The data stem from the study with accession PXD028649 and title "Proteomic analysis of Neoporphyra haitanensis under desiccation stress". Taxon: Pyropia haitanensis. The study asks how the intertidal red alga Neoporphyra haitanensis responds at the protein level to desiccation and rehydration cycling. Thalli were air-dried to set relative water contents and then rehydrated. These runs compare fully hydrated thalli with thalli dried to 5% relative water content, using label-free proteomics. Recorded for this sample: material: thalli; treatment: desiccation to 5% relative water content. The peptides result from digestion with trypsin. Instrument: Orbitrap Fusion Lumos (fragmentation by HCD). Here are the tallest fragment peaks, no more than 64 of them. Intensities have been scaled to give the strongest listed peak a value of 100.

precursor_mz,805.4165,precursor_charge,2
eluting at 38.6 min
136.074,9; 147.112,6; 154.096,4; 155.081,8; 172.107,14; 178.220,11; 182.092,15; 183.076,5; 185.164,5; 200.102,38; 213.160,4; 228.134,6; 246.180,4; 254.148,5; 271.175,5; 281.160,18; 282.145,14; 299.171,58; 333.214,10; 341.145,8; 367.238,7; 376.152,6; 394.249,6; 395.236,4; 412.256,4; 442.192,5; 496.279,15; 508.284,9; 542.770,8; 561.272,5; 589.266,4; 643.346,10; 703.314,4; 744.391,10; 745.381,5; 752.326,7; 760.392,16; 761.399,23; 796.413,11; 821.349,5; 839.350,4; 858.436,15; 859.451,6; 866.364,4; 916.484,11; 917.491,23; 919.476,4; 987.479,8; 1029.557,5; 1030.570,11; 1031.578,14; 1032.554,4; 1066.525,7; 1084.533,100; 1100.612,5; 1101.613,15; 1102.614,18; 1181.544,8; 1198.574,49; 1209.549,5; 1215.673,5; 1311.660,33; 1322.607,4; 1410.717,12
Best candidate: QAVINPENTFYSVK
Reliability: confident, 99%
Alternatives: none in contention
Monoisotopic mass: 1608.8148 Da; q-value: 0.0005
Peak labels: y9+ = 1084.533, b3+ = 299.171, y10+ = 1198.574, b2+ = 200.102, y11+ = 1311.660, b3-H2O+ = 281.160, b2-H2O+ = 182.092, y7+ = 858.436, y4+ = 496.279, b3-NH3+ = 282.145, a2+ = 172.107, y12+ = 1410.717, p-H2O++ = 796.413, y6+ = 744.391, y3+ = 333.214, y5+ = 643.346, Y immonium = 136.074, b5-H2O+ = 508.284, internal NPE = 341.145, y9++ = 542.770, y8+ = 987.479, y10-NH3+ = 1181.544, y9-H2O+ = 1066.525, internal PENTFY = 752.326, internal IN = 228.134, y1+ = 147.112, b4-H2O+ = 394.249, a3+ = 271.175, internal VI-CO = 185.164, b2-NH3+ = 183.076, internal PENT = 442.192, b4+ = 412.256, internal PENTF = 589.266, internal VI = 213.160, y2+ = 246.180